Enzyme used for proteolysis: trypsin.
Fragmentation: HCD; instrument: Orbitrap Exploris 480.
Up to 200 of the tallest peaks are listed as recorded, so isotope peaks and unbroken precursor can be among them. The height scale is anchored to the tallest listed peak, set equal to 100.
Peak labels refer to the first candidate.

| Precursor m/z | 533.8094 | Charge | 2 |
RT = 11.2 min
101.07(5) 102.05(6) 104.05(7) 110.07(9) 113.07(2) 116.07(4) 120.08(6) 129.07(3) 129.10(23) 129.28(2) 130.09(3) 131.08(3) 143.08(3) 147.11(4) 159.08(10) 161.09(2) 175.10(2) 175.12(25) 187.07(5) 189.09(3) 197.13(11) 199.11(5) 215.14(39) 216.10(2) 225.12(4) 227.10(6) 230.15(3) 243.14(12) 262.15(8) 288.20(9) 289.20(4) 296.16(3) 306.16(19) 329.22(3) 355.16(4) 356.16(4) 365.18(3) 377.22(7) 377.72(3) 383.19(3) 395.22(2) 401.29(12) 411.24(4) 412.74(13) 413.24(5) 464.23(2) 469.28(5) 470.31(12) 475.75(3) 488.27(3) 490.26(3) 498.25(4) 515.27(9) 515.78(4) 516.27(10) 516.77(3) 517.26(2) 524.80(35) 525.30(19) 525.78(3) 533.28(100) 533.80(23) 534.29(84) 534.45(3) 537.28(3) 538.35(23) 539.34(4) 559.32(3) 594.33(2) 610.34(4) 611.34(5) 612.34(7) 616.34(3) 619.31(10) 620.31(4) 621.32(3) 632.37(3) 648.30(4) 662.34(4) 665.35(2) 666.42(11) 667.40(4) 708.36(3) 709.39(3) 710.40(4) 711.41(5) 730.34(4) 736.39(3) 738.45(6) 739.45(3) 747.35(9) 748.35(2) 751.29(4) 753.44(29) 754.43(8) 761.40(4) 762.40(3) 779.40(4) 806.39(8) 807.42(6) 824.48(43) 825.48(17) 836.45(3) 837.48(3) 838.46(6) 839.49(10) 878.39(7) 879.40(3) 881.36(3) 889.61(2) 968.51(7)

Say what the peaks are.
101.07 -> Q immonium, 102.05 -> a1, 110.07 -> H immonium, 131.08 -> int. AS-28, 159.08 -> int. AS, 175.12 -> y1, 215.14 -> a2, 216.10 -> int. SQ, 225.12 -> b2-18, 243.14 -> b2, 288.20 -> y2, 296.16 -> b3-18, 377.22 -> y6^2, 377.72 -> y6^2+i, 383.19 -> b4-18, 401.29 -> y3, 412.74 -> y7^2, 413.24 -> y7^2+i, 469.28 -> y8^2, 524.80 -> precursor-18^2, 525.30 -> precursor-18^2+i, 538.35 -> y4, 648.30 -> b6-18, 666.42 -> y5, 753.44 -> y6, 761.40 -> b7-18, 762.40 -> b7-18+i, 779.40 -> b7, 824.48 -> y7, 825.48 -> y7+i

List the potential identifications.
{"ELASQHLIR": 0.99}

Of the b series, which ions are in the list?
b2 and b7.

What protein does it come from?
Endolytic murein transglycosylase (mltG, A0A8S0W3D7), residues 61 to 69.

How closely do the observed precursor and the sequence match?
From the calculated m/z, 533.8038, an error of +10.4 ppm follows.